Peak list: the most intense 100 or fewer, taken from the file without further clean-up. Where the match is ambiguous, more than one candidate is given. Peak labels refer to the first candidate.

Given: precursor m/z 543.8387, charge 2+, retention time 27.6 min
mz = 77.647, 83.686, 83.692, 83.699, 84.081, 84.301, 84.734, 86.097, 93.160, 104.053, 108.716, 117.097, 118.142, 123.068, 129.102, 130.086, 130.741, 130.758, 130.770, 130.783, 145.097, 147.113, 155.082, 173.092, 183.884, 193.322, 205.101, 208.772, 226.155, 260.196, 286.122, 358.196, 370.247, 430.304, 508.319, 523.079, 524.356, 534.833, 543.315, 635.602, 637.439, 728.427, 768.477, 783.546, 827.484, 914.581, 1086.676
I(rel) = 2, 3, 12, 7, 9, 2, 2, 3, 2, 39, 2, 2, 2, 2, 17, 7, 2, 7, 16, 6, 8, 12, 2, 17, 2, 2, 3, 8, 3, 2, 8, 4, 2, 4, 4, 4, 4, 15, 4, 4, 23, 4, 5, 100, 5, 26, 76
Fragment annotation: 147.11 y1 +K, 260.20 y2 +L, 430.30 y4 +GI, 783.55 y7 +PKK, 914.58 y8 +M, 508.32 y9^2+ +T, 173.09 b2 +AT, 827.48 b8, 129.10 y1-18, 130.09 y1-17, 155.08 b2-18, 286.12 b3-18, 145.10 a2, 534.83 parent-18^2+, 1086.68 parent, 226.16 internal-PK, 524.36 internal-PKKGI, 637.44 internal-PKKGIL, 84.08 K-17 immonium, 86.10 L/I immonium, 104.05 M immonium
What it could be:
1. ATMPKKGILK (very high)
Elemental formula: C49H91N13O12S
Monoisotopic mass: 1085.6631 Da
Matched intensity: 78%
Cleavages seen: 6 of 9
From protein: NUAK family SNF1-like kinase 1 (NUAK1, O60285)
Order not fixed by the main ion series: P4-K6, G7-I8

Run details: The sample was obtained from Homo sapiens. Peptides analyzed as is, no protease digest. Analysis was carried out on Q Exactive HF.